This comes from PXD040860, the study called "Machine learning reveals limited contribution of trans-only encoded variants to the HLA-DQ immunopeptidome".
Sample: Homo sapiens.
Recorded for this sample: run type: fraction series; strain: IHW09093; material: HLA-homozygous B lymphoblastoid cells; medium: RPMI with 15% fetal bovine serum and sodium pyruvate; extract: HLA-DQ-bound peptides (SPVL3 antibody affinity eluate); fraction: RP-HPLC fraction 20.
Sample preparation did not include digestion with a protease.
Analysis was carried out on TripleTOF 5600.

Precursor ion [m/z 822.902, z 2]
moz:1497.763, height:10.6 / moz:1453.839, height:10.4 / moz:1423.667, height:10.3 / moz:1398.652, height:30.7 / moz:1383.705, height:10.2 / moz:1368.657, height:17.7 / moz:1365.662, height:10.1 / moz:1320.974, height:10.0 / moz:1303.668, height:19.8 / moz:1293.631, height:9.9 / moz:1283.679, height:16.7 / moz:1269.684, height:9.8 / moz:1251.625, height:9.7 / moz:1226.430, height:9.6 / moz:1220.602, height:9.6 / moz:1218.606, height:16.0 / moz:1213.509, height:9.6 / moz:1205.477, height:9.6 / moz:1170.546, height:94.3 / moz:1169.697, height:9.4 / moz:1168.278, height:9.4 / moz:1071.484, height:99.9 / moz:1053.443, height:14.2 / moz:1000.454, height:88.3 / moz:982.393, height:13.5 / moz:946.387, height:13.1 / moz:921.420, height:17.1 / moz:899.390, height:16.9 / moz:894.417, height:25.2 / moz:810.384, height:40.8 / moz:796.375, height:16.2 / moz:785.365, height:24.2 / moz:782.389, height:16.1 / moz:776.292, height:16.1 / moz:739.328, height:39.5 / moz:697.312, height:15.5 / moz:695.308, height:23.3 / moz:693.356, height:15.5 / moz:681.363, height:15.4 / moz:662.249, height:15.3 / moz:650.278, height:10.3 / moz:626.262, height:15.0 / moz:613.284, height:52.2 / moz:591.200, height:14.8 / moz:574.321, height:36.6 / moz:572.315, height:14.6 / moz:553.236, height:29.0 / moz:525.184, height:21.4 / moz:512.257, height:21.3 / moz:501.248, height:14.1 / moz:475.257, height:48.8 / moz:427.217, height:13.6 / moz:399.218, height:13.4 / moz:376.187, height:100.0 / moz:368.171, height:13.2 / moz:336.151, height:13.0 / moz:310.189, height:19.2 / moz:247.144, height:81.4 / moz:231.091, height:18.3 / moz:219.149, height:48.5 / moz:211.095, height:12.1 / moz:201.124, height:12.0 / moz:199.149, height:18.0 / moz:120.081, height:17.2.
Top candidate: VFEVVATNGDTHLGGE
Chance of being right: 0.99
Could also be: nothing close
PTMs: none; Elemental formula: C71H109N19O26; Calculated monoisotopic mass: 1643.7791 Da; Bonds covered: 11 of 15; Protein: Endoplasmic reticulum chaperone BiP (HSPA5, P11021); Precursor neutral mass: 1643.789 Da; Order taken from the database: V1-F2, G9-D10, H12-L13
Assignments: 512.257 [y5], 613.284 [y6], 785.365 [y8], 899.390 [y9], 1000.454 [y10], 1071.484 [y11], 1170.546 [y12], 1398.652 [y14], 247.144 [b2], 376.187 [b3], 475.257 [b4], 574.321 [b5], 1383.705 [b13], 1497.763 [b15], 982.393 [y10-H2O], 1053.443 [y11-H2O], 1251.625 [y13-H2O], 1365.662 [b13-H2O], 1423.667 [b14-NH3], 219.149 [a2], 199.149 [int VV], 120.081 [imm(F)]